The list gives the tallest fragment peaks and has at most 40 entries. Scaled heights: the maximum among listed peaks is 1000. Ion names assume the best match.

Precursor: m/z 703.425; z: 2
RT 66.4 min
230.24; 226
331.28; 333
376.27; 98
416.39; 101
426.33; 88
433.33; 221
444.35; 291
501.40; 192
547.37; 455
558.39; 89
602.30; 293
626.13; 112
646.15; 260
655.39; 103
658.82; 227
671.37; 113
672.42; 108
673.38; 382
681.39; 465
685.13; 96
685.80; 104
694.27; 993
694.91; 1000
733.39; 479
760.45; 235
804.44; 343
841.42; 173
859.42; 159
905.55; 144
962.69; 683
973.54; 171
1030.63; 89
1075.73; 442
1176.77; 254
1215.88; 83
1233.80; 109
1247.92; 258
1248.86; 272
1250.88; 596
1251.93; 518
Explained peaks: y1 at 376.27, y2 at 433.33, y3 at 547.37, y5 at 733.39, y6 at 804.44, y7 at 905.55, y8 at 962.69, y9 at 1075.73, b1 at 331.28, b2 at 444.35, b3 at 501.40, b4 at 602.30, b5 at 673.38, b6 at 760.45, b7 at 859.42, b8 at 973.54, b9 at 1030.63, b2-18 at 426.33, b5-18 at 655.39, b7-18 at 841.42, a2 at 416.39, precursor-18^2 at 694.91
Shortlist:
  (tmt)-TLGTASVNGK(tmt), 99%
Modifications: a TMT 6/10/11-plex tag on the N-terminus and a TMT 6/10/11-plex tag on K10; Theoretical neutral mass: 1404.8342 Da; Explained intensity: 57%; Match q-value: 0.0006; Source protein: Cullin 1 (PAPYR_2292, A0ABQ8UQZ9); Protein positions: 600-609; Taxon: Paratrimastix pyriformis; Precursor neutral mass: 1404.835 Da; Order taken from the database: none

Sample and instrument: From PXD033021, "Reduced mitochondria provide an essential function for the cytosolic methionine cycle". Sample species: Paratrimastix pyriformis. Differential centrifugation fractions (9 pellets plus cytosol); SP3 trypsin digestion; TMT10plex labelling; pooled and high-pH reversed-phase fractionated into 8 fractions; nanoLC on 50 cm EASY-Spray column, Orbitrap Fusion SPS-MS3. Conditions of this sample: material: cells; tmt channels: differential centrifugation subcellular fractions (LOPIT). Proteolysis: trypsin. MS instrument: Orbitrap Fusion | fragmentation: CID. The fragment scans are low resolution (about ±0.5 m/z).